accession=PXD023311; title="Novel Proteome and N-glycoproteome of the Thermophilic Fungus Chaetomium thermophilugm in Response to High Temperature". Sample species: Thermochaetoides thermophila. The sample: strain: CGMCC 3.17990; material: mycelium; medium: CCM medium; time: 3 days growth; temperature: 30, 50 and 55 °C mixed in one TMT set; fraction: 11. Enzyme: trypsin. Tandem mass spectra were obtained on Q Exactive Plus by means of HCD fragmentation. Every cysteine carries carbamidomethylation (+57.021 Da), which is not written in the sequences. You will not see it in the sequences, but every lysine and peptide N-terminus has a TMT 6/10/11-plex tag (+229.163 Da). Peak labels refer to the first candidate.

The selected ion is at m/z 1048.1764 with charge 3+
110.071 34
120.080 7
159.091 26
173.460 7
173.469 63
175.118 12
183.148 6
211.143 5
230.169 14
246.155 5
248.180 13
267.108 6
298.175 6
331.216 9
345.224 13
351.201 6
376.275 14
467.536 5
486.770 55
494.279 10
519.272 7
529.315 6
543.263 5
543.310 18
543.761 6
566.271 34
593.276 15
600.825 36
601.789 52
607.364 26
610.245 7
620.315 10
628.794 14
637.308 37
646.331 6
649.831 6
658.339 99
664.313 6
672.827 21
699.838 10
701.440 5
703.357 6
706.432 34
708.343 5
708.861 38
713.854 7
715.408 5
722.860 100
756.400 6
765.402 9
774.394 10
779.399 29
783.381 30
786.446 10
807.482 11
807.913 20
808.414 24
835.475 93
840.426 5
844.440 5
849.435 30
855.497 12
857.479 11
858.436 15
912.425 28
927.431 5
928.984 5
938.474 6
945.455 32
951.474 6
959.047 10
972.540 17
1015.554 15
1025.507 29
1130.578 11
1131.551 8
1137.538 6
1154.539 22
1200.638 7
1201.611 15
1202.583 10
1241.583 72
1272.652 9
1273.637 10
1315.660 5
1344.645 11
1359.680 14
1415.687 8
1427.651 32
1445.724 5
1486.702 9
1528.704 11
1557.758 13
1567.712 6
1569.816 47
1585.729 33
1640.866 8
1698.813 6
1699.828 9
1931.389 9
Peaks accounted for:
mz,ion
175.118,y1
246.155,y2
519.272,y4
620.315,y5
783.381,y6
912.425,y7
1025.507,y8
1154.539,y9
1241.583,y10
1427.651,y11
1528.704,y12
1585.729,y13
1698.813,y14
331.216,b1
494.279,b2
607.364,b3
706.432,b4
835.475,b5
972.540,b6
486.770,b6 2+
543.310,b7 2+
1200.638,b8
600.825,b8 2+
1315.660,b9
658.339,b9 2+
722.860,b10 2+
779.399,b11 2+
807.913,b12 2+
858.436,b13 2+
951.474,b14 2+
1567.712,y13-H2O
713.854,b10-H2O 2+
849.435,b13-H2O 2+
807.482,a5
267.108,internal-EH
110.071,imm H
159.091,imm W
230.169,intact tag
808.414,b12 2+ iso1
1699.828,y14 iso1
Best match: TYIVEHLDDELGTWSELEYTCIAR
Match probability: 99%
Mods: only the fixed ones
Molecular formula: C137[13C]4H213N32[15N]O46S
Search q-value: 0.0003
Species: Chaetomium thermophilum
Observed mass: 3141.507 Da
Stretches of unproven order: C21-I22